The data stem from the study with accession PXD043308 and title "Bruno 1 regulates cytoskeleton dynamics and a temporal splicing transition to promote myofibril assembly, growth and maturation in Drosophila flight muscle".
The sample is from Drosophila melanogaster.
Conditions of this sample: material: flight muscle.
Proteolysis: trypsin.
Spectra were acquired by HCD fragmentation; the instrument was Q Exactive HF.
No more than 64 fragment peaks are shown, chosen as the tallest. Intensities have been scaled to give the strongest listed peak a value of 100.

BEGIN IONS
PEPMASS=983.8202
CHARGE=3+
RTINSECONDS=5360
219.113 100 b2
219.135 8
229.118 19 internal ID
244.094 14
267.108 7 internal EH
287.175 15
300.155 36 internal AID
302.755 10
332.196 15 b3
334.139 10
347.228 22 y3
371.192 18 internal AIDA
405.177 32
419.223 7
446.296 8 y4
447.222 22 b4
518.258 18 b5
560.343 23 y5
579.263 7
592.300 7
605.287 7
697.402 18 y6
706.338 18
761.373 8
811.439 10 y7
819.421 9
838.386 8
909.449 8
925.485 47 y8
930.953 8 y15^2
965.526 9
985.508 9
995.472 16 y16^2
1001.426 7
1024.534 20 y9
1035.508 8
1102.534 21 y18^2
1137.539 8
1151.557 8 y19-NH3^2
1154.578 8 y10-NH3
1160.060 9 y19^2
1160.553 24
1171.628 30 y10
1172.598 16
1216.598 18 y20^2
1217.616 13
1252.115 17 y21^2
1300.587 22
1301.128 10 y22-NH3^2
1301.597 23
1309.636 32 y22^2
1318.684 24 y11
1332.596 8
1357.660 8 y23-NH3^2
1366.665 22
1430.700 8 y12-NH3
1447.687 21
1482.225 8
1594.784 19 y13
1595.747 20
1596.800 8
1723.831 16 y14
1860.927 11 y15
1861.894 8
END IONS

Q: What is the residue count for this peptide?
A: Length: 25 residues.

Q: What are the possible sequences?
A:
1. FAIDALDTLEHEFEFFVNNHNVTVK (prob. 0.99)

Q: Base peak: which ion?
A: m/z 219.113 is due to b2, that is, the first 2 residues (FA), charge 1+.

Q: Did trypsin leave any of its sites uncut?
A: None present.